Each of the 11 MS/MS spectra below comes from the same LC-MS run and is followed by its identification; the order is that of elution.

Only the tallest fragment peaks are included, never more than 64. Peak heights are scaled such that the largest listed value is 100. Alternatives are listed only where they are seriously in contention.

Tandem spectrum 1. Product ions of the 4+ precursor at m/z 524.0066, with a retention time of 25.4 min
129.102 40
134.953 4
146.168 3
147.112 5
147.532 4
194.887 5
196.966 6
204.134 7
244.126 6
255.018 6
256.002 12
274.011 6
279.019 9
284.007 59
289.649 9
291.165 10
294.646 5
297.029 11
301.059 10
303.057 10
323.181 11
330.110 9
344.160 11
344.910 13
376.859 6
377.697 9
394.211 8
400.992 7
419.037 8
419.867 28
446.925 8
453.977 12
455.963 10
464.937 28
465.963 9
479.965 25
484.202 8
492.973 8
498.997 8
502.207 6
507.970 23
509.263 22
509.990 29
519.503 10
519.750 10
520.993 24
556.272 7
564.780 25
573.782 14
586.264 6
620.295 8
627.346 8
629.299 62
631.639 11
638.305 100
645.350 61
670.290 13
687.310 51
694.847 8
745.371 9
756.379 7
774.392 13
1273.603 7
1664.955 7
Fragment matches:
- y1, 147.11
- y2, 204.13
- y3, 291.17
- y6, 645.35
- y6²⁺, 323.18
- y7, 774.39
- y9²⁺, 509.26
- y10²⁺, 573.78
- y11²⁺, 638.31
- y12²⁺, 694.85
- y13²⁺, 745.37
- y16³⁺, 631.64
- y1-H2O, 129.10
- y6-H2O, 627.35
- y7-H2O, 756.38
- y10-H2O²⁺, 564.78
- y11-H2O²⁺, 629.30
- b3-H2O, 330.11
- b5-H2O, 586.26
- b6-H2O, 687.31
- b6-H2O²⁺, 344.16
- parent-H2O⁴⁺, 519.50
- parent-NH3⁴⁺, 519.75
Proposed sequence: EAM(ox)KQTIEEDKEPEKSGK
Match probability: 99%

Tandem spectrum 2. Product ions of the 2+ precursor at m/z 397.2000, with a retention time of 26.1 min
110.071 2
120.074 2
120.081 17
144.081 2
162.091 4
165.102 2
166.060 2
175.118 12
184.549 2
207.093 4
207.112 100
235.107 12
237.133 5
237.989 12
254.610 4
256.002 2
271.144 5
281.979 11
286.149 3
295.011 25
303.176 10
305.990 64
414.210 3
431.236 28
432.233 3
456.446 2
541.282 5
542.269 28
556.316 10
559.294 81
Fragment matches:
- y1, 175.12
- y2, 303.18
- y3, 431.24
- y4, 559.29
- b2, 235.11
- y2-NH3, 286.15
- y3-NH3, 414.21
- y4-H2O, 541.28
- y4-NH3, 542.27
- a2, 207.11
- F immonium, 120.08
Proposed sequence: SFQQQR
Match probability: 95%

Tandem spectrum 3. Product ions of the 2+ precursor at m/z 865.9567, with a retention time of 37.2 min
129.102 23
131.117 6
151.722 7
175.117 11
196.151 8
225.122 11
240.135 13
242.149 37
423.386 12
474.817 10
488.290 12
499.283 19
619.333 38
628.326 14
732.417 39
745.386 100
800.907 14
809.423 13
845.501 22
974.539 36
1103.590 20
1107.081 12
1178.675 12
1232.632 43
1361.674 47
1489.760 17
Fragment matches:
- y1, 175.12
- y4, 488.29
- y5, 619.33
- y6, 732.42
- y7, 845.50
- y8, 974.54
- y9, 1103.59
- y10, 1232.63
- y11, 1361.67
- y12, 1489.76
- y12²⁺, 745.39
- y13²⁺, 809.42
- b2, 242.15
- b4, 499.28
- b5, 628.33
- y13-NH3²⁺, 800.91
- b2-NH3, 225.12
Proposed sequence: IQKEEEEILMANKR
Match probability: 99%

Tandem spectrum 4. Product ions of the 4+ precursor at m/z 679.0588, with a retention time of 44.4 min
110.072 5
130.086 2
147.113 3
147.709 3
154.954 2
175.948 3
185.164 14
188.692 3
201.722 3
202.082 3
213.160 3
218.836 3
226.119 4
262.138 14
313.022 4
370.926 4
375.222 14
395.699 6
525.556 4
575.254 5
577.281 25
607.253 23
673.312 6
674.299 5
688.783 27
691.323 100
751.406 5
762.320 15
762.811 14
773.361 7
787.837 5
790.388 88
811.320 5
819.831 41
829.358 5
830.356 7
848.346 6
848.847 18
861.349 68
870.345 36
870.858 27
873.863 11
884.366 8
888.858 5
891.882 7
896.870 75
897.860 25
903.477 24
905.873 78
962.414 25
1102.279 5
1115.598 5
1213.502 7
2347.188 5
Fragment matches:
- y1, 147.11
- y2, 262.14
- y3, 375.22
- y5, 577.28
- y6, 691.32
- y7, 790.39
- y7²⁺, 395.70
- y8, 903.48
- b10, 1213.50
- b10²⁺, 607.25
- b11²⁺, 688.78
- b12²⁺, 762.32
- b13²⁺, 819.83
- b14²⁺, 870.35
- b15²⁺, 905.87
- b16²⁺, 962.41
- y1-NH3, 130.09
- y6-H2O, 673.31
- y6-NH3, 674.30
- y7-NH3, 773.36
- b13-NH3²⁺, 811.32
- b14-H2O²⁺, 861.35
- b15-H2O²⁺, 896.87
- int IV-CO, 185.16
- int NS, 202.08
- int IV, 213.16
- H immonium, 110.07
Proposed sequence: TREM(ox)EQNNGHYFDTAIVNSDLDK
Match probability: 99%

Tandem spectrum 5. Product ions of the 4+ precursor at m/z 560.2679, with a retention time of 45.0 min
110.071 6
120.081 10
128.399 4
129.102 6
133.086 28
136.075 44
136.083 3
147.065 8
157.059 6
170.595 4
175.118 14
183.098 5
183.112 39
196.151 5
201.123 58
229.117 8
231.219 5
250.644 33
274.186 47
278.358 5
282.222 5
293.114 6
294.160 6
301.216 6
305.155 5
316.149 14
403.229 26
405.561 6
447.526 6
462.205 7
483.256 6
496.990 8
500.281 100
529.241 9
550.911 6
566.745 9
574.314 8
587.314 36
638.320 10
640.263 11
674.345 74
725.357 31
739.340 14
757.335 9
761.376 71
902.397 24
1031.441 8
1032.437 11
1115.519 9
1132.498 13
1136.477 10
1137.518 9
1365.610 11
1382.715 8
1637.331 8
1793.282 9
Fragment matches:
- y1, 175.12
- y2, 274.19
- y3, 403.23
- y4, 500.28
- y4²⁺, 250.64
- y5, 587.31
- y5²⁺, 294.16
- y6, 674.35
- y7, 761.38
- b2, 229.12
- b12²⁺, 739.34
- y4-NH3, 483.26
- b7-H2O, 902.40
- b8-H2O, 1031.44
- b9-H2O, 1132.50
- b9-H2O²⁺, 566.75
- a2, 201.12
- int YE, 293.11
- int TVD, 316.15
- int VYEH, 529.24
- H immonium, 110.07
- Y immonium, 136.08
Proposed sequence: EVYEHVYETVDISSSPEVR
Match probability: 90%

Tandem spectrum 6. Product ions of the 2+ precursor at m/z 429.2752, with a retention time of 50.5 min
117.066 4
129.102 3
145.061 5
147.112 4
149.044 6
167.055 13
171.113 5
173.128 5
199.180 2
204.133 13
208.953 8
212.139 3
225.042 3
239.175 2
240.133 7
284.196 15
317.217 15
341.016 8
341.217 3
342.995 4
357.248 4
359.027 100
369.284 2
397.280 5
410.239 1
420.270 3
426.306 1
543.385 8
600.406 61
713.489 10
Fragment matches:
- y1, 147.11
- y2, 204.13
- y3, 317.22
- y5, 543.39
- y6, 600.41
- y7, 713.49
- y7²⁺, 357.25
- b2, 145.06
- y1-H2O, 129.10
- b3-H2O, 240.13
- b5-H2O, 410.24
- a2, 117.07
- parent-H2O²⁺, 420.27
- int IG, 171.11
- int IGL, 284.20
- int IGLL, 397.28
Proposed sequence: GSIGLLLGK
Match probability: 99%

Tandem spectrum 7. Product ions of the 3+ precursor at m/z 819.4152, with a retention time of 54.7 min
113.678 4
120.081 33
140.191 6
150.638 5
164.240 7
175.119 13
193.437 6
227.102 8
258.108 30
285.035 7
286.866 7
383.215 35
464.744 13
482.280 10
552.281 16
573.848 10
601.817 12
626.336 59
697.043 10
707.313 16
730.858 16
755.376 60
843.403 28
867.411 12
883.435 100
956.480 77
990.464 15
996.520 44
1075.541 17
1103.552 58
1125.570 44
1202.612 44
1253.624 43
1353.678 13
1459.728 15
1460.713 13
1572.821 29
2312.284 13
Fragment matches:
- y1, 175.12
- y3, 383.22
- y4, 482.28
- y6, 626.34
- y7, 755.38
- y8, 883.44
- y9, 996.52
- y10, 1125.57
- y11, 1253.62
- b8, 843.40
- b9, 956.48
- b10, 1103.55
- b10²⁺, 552.28
- b11, 1202.61
- b11²⁺, 601.82
- b13, 1459.73
- b14, 1572.82
- int QE, 258.11
- F immonium, 120.08
Proposed sequence: SENRGELGIFVQEIQEGSVAHR picked at isotope +1
Match probability: 90%

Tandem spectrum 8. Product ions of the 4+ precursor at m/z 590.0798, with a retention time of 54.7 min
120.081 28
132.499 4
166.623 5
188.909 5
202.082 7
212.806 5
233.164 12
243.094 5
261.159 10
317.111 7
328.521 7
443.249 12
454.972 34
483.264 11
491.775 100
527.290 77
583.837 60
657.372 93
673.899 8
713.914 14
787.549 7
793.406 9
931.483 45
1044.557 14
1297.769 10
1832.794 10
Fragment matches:
- y7²⁺, 443.25
- y8²⁺, 491.78
- y9²⁺, 527.29
- y10²⁺, 583.84
- y11²⁺, 657.37
- y12²⁺, 713.91
- b2, 202.08
- b3, 317.11
- b8, 931.48
- b9, 1044.56
- y8-NH3²⁺, 483.26
- int IF-CO, 233.16
- int IF, 261.16
- F immonium, 120.08
Proposed sequence: NSDLKPYIIFIAPPSQERLR
Match probability: 90%

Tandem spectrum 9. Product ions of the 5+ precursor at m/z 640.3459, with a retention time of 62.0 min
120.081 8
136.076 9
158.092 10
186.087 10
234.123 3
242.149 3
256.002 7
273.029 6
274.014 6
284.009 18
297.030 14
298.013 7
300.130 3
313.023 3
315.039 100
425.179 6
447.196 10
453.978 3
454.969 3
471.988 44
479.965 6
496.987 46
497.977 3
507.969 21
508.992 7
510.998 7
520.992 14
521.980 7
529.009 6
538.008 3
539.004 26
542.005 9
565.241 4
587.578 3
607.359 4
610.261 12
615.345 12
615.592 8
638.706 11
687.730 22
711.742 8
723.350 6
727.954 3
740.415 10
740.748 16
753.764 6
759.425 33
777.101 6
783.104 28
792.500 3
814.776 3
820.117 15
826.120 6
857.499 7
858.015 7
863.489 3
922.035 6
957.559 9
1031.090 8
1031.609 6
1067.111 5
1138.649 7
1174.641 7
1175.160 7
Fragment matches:
- y10²⁺, 607.36
- y12²⁺, 727.95
- y15²⁺, 922.04
- y16²⁺, 957.56
- y16³⁺, 638.71
- y17²⁺, 1031.09
- y17³⁺, 687.73
- y19³⁺, 740.42
- y20³⁺, 759.43
- y21³⁺, 783.10
- y23³⁺, 863.49
- b2, 186.09
- b3, 300.13
- b4, 447.20
- b5, 610.26
- b6, 723.35
- a2, 158.09
- int NFY, 425.18
- F immonium, 120.08
- Y immonium, 136.08
- y19³⁺+i, 740.75
Proposed sequence: NANFYLQAGSAFAEMKIKGLLDRKGLWR
Match probability: 90%

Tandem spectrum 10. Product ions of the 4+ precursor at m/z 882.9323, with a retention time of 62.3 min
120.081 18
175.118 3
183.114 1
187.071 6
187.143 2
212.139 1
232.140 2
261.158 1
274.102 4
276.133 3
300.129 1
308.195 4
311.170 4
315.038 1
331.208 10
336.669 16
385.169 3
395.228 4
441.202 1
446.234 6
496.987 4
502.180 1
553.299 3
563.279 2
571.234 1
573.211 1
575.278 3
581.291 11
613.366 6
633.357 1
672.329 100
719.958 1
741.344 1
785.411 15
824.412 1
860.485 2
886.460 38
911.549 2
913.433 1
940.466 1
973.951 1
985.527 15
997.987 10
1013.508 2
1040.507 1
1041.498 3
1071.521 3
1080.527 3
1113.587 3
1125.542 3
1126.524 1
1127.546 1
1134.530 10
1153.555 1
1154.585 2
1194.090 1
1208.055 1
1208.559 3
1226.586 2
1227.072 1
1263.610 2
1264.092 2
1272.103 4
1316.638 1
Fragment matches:
- y1, 175.12
- y2, 232.14
- y3, 331.21
- y4, 446.23
- y5, 575.28
- y6, 672.33
- y6²⁺, 336.67
- y7, 785.41
- y8, 886.46
- y9, 985.53
- y10, 1113.59
- b2, 187.07
- b3, 274.10
- b6, 581.29
- b22²⁺, 1134.53
- b23²⁺, 1208.06
- b24²⁺, 1272.10
- b6-H2O, 563.28
- a6, 553.30
- int FQ, 276.13
- int PPL, 308.20
- int SPPL, 395.23
- int PPLPLD, 633.36
- F immonium, 120.08
- b23²⁺+i, 1208.56
Proposed sequence: GESPPLPLDNLGKEFTAGAEEDFQVTLPEDVGR picked at isotope +1
Match probability: 90%

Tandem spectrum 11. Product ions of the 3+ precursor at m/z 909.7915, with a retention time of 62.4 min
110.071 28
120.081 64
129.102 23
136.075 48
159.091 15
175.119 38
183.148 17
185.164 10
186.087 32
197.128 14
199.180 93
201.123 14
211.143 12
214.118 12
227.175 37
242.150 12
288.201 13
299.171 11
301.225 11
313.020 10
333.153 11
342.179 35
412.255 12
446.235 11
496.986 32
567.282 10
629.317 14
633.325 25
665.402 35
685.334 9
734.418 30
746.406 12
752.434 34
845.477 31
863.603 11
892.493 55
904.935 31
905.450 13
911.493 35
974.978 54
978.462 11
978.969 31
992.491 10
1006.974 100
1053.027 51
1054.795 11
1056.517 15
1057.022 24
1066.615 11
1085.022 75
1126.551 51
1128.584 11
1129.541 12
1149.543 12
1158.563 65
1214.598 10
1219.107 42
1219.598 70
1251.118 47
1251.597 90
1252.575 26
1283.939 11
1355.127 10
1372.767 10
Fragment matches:
- y1, 175.12
- y15²⁺, 904.94
- y16²⁺, 978.46
- y17²⁺, 1006.97
- y18²⁺, 1056.52
- y19²⁺, 1085.02
- y20²⁺, 1158.56
- y22²⁺, 1251.12
- b2, 227.18
- b4, 412.26
- y7-NH3²⁺, 446.24
- y17-CH4SO²⁺, 974.98
- y19-CH4SO²⁺, 1053.03
- y20-CH4SO²⁺, 1126.55
- y20-H2O²⁺, 1149.54
- y22-CH4SO²⁺, 1219.11
- a2, 199.18
- int GVG, 214.12
- int IGQ, 299.17
- int GQF, 333.15
- F immonium, 120.08
- Y immonium, 136.08
- y18²⁺+i, 1057.02
- y22-CH4SO²⁺+i, 1219.60
Proposed sequence: IIGQFGVGFYSAFM(ox)VADRVEVYSR
Match probability: 90%

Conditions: The sample derives from Homo sapiens. Digestion protease: trypsin. MS2 fragmentation method: HCD.